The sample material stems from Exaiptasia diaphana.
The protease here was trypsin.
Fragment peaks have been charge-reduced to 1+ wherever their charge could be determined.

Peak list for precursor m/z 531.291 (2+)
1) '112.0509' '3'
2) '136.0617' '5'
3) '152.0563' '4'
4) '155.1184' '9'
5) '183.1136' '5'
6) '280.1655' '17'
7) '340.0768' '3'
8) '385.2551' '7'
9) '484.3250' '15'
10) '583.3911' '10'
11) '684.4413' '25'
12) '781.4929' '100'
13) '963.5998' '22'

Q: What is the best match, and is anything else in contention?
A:
  S(+79.97)LPTVVIPR (0.99)

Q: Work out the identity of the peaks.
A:
  385.2551 y_3
  484.3250 y_4
  583.3911 y_5
  684.4413 y_6
  781.4929 y_7
  183.1136 b_2-H3PO4
  280.1655 b_3-H3PO4

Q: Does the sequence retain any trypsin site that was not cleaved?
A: None.

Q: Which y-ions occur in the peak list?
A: y3, y4, y5, y6 and y7.